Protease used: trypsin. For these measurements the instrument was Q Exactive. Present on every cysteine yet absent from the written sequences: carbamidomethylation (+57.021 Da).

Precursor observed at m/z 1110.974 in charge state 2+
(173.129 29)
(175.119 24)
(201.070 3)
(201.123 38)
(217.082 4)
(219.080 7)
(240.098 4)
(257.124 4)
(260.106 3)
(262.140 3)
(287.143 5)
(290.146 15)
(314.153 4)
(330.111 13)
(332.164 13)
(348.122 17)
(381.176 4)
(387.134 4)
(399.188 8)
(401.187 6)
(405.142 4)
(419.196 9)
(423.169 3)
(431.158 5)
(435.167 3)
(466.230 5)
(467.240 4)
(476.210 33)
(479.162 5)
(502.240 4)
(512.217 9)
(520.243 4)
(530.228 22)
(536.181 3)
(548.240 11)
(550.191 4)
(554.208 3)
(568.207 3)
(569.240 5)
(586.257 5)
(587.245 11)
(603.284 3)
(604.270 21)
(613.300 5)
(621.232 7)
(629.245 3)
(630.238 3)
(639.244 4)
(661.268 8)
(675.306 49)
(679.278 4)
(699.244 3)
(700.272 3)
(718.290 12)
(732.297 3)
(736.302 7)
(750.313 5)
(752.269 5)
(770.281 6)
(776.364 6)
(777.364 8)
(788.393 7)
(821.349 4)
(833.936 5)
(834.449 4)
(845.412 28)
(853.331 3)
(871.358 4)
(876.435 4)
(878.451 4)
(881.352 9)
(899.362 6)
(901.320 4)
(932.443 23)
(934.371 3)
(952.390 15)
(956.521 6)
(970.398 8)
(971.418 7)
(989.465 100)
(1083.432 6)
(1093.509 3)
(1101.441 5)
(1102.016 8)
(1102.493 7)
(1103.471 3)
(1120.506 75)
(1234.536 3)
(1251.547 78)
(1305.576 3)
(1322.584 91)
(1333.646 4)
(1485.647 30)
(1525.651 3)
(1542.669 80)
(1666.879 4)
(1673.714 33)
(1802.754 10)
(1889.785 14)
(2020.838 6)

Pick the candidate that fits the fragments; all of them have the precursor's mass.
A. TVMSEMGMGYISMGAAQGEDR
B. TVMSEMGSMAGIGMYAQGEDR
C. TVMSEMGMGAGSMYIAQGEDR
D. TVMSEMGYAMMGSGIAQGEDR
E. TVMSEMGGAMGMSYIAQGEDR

Candidate D. b and y ions matched in the spectrum: 18 for A, 17 for B, 18 for C, 27 for D and 18 for E.

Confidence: secure
Fragment assignments:
173.129: a2
175.119: y1
201.070: MS-H2O internal
201.123: b2
217.082: SE internal
219.080: MS internal
257.124: AQG internal
290.146: y2
314.153: b3-H2O
330.111: MSE-H2O internal
332.164: b3
348.122: MSE internal
401.187: b4-H2O
405.142: SEMG internal
419.196: b4
423.169: MGYA internal
476.210: y4
479.162: MSEM internal
520.243: a5
530.228: b5-H2O
548.240: b5
586.257: y5-H2O
587.245: y5-NH3
604.270: y5
661.268: b6-H2O
675.306: y6
679.278: b6
718.290: b7-H2O
736.302: b7
788.393: y7
845.412: y8
871.358: a8
881.352: b8-H2O
899.362: b8
932.443: y9
952.390: b9-H2O
970.398: b9
989.465: y10
1083.432: b10-H2O
1101.441: b10
1103.471: y11-NH3
1120.506: y11
1251.547: y12
1322.584: y13
1485.647: y14
1525.651: y15-NH3
1542.669: y15
1673.714: y16
1802.754: b18
1889.785: y18
2020.838: y19